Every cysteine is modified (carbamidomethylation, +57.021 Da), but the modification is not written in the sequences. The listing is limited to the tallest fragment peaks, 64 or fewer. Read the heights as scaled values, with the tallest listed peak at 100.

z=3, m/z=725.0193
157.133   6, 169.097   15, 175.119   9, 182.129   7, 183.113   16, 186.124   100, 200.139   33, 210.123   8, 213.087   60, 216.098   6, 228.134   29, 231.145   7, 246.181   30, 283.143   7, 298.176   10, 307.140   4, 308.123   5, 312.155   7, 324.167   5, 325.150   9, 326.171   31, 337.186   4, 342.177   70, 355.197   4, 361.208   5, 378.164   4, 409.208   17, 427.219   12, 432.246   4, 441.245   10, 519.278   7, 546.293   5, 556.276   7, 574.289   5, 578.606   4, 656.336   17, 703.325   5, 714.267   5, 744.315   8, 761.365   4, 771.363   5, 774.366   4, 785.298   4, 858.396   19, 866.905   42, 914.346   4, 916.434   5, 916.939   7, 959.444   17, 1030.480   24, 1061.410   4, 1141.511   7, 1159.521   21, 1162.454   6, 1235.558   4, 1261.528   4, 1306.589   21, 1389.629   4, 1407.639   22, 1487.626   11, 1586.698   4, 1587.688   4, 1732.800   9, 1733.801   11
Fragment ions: 186.124 [a2]; 342.177 [b3]; 213.087 [int PD]; 866.905 [y16++]; 200.139 [int VQ-CO]; 326.171 [int PDI]; 246.181 [y2]; 228.134 [int VQ]; 1030.480 [y10]; 1407.639 [y13]; 1159.521 [y11]; 1306.589 [y12]; 858.396 [y8]; 656.336 [y6]; 959.444 [y9]; 427.219 [int PDIT]; 1733.801 [y16 isotope]; 441.245 [b4]; 325.150 [b3-NH3]; 1732.800 [y16]; 519.278 [y5]; 312.155 [int VPD]; 916.939 [y17++ isotope]; 1141.511 [y11-H2O]; 324.167 [b3-H2O]; 703.325 [int PDITFE]; 361.208 [y3]; 574.289 [int PDITF]; 771.363 [y7]; 916.434 [y17++]; 432.246 [y4]; 378.164 [int TFE]; 1389.629 [y13-H2O]
Putative peptide: NVQVPDITFEATSDHSADVK 0.99
PTMs: none
Chemical formula: C93H145N25O35
Precursor error: +1.2 ppm
Share of listed intensity explained: 76%
Cleavages seen: 14 of 19
Source protein: Lipid-binding serum glycoprotein N-terminal domain-containing protein (LOC102170799, A0A452FIU2)
Neutral mass: 2172.036 Da

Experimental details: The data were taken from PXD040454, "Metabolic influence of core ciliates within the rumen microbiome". Sampled organism(s): Capra hircus. Recorded for this sample: material: rumen fluid. The digest was prepared with trypsin. Recorded on Q Exactive HF.